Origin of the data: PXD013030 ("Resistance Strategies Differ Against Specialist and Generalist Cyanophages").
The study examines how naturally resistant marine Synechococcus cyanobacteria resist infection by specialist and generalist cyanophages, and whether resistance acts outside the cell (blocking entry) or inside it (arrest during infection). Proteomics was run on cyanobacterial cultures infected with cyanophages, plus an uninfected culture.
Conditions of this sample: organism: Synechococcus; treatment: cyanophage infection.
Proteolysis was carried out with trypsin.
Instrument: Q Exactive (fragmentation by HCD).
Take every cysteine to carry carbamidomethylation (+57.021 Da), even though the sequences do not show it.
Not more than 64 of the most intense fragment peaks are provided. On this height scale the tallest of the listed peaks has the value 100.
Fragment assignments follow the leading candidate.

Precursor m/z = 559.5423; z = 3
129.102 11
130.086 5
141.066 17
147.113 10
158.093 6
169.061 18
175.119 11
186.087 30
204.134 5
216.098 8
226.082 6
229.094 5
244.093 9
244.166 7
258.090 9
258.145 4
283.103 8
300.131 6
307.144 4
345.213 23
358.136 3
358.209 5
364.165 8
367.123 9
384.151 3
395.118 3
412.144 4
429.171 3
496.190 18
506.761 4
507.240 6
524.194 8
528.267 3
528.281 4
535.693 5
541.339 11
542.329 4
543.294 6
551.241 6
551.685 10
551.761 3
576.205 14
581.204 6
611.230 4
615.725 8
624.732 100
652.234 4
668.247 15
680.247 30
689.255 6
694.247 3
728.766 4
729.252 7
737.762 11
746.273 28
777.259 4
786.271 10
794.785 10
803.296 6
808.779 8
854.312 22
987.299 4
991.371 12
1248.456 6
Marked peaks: {"y1 +K": 147.113, "y2 +C": 307.144, "y3 +G": 364.165, "y4 +C": 524.194, "y5 +S": 611.230, "y6 +G": 668.247, "y8 +GE": 854.312, "y9 +H": 991.371, "y9++": 496.190, "y10++ +C": 576.205, "y11 +P": 1248.456, "y11++": 624.732, "y12++ +E": 689.255, "y13++ +N": 746.273, "y14++ +N": 803.296, "b2 +AN": 186.087, "b3 +N": 300.131, "b4 +E": 429.171, "y1-H2O": 129.102, "y1-NH3": 130.086, "y11-H2O++": 615.725, "y12-H2O++": 680.247, "y13-NH3++": 737.762, "y14-NH3++": 794.785, "b2-NH3": 169.061, "b3-NH3": 283.103, "b4-NH3": 412.144, "a2": 158.093, "int. NE-CO": 216.098, "int. NE-H2O": 226.082, "int. NN": 229.094, "int. NE": 244.093, "int. PC": 258.090, "int. NNE": 358.136}
Candidates:
1) ANNEPCHGEGSCGCK | 90%
Chemical formula: C62H97N23O26S3
Precursor error: -5.2 ppm
Matched intensity: 69%
Bond coverage: 13 of 14
Precursor neutral mass: 1675.605 Da
Peptide ends: one end was not made by the enzyme
Order taken from the database: G8-E9